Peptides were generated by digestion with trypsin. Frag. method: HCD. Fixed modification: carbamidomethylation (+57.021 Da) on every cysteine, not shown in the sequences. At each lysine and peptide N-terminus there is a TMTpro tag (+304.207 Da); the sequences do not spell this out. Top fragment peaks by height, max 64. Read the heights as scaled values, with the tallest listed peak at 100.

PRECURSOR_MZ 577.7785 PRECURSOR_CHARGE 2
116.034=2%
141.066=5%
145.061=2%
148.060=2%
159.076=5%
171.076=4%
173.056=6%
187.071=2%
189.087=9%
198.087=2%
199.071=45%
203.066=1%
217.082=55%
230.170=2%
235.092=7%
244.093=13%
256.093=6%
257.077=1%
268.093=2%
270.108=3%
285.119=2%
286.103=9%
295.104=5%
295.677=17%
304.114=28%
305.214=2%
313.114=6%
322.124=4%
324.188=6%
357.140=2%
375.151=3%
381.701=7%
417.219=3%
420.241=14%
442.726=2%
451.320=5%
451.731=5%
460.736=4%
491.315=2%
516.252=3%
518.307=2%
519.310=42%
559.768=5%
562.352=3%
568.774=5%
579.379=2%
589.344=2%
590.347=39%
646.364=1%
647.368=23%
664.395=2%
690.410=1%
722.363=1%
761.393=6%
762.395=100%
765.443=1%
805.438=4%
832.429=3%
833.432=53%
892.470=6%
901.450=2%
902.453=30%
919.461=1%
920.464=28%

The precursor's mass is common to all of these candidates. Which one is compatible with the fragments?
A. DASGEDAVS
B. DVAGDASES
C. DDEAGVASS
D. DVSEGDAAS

B; DVAGDASES.

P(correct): 99%
Fragment ions: y2 at 235.09 | y3 at 322.12 | b1 at 420.24 | b2 at 519.31 | b3 at 590.35 | b4 at 647.37 | b5 at 762.40 | b6 at 833.43 | b7 at 920.46 | y2-18 at 217.08 | y3-18 at 304.11 | y4-18 at 375.15 | b7-18 at 902.45 | a2 at 491.32 | a3 at 562.35 | a6 at 805.44 | a7 at 892.47 | parent-18^2 at 568.77 | int. AS-18 at 141.07 | int. GD-28 at 145.06 | int. AS at 159.08 | int. GD at 173.06 | int. DA at 187.07 | int. AGD at 244.09 | tag ion at 305.21